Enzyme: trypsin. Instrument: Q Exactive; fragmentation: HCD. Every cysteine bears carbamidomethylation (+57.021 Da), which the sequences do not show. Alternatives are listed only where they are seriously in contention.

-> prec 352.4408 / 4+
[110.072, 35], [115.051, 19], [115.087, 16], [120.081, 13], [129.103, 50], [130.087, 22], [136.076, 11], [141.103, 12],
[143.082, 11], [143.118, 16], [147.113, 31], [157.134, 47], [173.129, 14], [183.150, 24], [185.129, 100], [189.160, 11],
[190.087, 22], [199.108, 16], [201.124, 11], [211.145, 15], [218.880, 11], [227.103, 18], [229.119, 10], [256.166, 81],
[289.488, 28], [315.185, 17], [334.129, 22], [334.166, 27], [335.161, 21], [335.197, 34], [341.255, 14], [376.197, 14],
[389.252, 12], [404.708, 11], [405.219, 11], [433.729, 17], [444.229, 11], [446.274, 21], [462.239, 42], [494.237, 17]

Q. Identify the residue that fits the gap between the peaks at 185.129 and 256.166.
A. That is a gap of 71.037, so it matches alanine (A) (residue mass 71.037).

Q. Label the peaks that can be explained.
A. y(1) 147.11 | y(2) 389.25 | y(3) 446.27 | y(7)^2 462.24 | b(2) 185.13 | b(3) 256.17 | y(1)-H2O 129.10 | y(1)-NH3 130.09 | y(6)-H2O^2 404.71 | a(2) 157.13 | internal AA-CO 115.09 | internal AA 143.08 | internal PE-CO 199.11 | internal LD-CO 201.12 | internal PE 227.10 | internal LD 229.12 | imm H 110.07

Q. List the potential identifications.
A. IAALDPENHGK[GG]K
Confidence: 99%
Other contenders: none found

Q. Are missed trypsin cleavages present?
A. No.